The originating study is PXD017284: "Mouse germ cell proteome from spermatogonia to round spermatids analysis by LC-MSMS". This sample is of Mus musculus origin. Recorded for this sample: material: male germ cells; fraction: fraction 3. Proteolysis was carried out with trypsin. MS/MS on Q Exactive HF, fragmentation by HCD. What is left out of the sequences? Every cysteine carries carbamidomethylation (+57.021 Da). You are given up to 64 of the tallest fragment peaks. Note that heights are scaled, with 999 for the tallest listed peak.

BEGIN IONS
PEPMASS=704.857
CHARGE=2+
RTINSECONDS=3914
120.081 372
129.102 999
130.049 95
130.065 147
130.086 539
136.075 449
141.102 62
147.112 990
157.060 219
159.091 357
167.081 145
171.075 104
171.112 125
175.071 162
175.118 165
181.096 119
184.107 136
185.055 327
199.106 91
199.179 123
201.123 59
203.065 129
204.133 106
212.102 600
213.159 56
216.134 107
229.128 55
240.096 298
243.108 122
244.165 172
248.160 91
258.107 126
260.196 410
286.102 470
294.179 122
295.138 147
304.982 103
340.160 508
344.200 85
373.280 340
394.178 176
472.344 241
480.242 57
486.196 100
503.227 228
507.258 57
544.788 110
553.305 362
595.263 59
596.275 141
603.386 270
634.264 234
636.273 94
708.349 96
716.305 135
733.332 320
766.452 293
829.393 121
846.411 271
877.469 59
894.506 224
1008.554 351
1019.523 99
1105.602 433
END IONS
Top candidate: DSTPNQYMVLIK, 0.99
Modifications: none
Monoisotopic mass: 1407.7068 Da
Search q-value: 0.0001
Measured neutral mass: 1407.699 Da
Fragment matches: y1-H2O (129.102), y1-NH3 (130.086), imm(Y) (136.075), y1 (147.112), int(TP-CO) (171.112), a2 (175.071), int(TP-H2O) (181.096), int(PN-CO) (184.107), b2-H2O (185.055), int(TP) (199.106), b2 (203.065), int(PN) (212.102), int(VL) (213.159), int(NQ) (243.108), y2 (260.196), b3-H2O (286.102), int(PNQ) (340.160), int(MVL) (344.200), y3 (373.280), int(YMV) (394.178), y4 (472.344), int(YMVL) (507.258), y9-NH3++ (544.788), y9++ (553.305), y5 (603.386), int(PNQYM) (634.264), int(PNQYMV) (733.332), y6 (766.452), y7 (894.506), y8 (1008.554), y9 (1105.602)